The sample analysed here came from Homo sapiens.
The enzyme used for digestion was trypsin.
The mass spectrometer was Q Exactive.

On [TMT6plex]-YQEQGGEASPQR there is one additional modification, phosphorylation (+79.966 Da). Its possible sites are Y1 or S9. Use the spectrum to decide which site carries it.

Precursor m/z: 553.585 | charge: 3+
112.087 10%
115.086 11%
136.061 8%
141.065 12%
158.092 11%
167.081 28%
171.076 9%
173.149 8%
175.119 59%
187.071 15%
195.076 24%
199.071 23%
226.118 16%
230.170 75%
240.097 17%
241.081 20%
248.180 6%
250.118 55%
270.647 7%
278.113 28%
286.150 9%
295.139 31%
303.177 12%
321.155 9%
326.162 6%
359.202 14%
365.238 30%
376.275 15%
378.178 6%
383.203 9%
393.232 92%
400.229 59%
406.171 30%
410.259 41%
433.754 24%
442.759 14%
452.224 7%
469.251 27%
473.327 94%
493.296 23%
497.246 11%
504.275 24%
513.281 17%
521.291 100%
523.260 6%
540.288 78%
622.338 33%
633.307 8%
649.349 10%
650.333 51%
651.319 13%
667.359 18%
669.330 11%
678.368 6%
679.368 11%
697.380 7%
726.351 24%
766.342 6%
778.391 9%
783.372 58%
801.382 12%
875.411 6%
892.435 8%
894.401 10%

S9 fits b1 at 393.232, b2 at 521.291 and b3 at 650.333; the alternative, Y1, fails to. It is on S9, making the peptide [TMT6plex]-YQEQGGEAS[Phospho]PQR.

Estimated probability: 99%
Interpreted peaks: {"y1": 175.119, "y2": 303.177, "y3": 400.229, "b1": 393.232, "b2": 521.291, "b3": 650.333, "b4": 778.391, "b6": 892.435, "y1-NH3": 158.092, "y2-NH3": 286.150, "y3-NH3": 383.203, "y4-H3PO4": 469.251, "y5-H3PO4": 540.288, "y5-H3PO4++": 270.647, "y6-H3PO4": 669.330, "y7-H3PO4": 726.351, "y8-H3PO4": 783.372, "b3-NH3": 633.307, "b6-NH3": 875.411, "a1": 365.238, "a2": 493.296, "a3": 622.338, "int GE": 187.071, "int PQ": 226.118, "imm(R-NH3)": 112.087, "cleaved tag": 230.170}